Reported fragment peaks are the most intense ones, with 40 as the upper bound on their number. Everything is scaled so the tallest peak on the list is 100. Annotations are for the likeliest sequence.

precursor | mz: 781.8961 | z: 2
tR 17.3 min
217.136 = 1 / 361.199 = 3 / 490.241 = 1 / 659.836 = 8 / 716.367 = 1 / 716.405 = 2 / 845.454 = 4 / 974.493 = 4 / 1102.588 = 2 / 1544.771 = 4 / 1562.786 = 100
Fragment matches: 361.199 (y2), 490.241 (y3), 716.405 (y5), 845.454 (y6), 974.493 (y7), 1102.588 (y8), 659.836 (y10++), 217.136 (a2), 1562.786 (parent)
Best candidate: MISEKEELLEWR (99%)
Molecular formula: C69H111N17O22S
Bonds covered: 7 of 11
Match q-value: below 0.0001
Protein match: 3'-5' exonuclease (Amuc_0573, B2UPD3)
Protein positions: 1-12
Species: Akkermansia muciniphila
Measured neutral mass: 1561.778 Da
Stretches of unproven order: M1-I2, S3-E4, W11-R12

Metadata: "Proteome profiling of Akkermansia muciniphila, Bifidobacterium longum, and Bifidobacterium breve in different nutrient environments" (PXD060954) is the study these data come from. The sample derives from Akkermansia muciniphila ATCC BAA-835. The study asks how glycans shape growth and protein expression of Akkermansia muciniphila, Bifidobacterium breve and Bifidobacterium longum in monoculture and pairwise co-culture. Cultures were grown anaerobically for 24 h in BHI base medium alone or with glucose + N-acetylglucosamine, mucin or arabinoxylan, with three biological replicates each, and analysed by label-free proteomics. Experimental condition: strain: ATCC BAA-835; treatment: monoculture; medium: BHI base medium; material: cell pellet; time: 24 h. Protease for the digest: trypsin. Spectra were acquired on timsTOF Pro.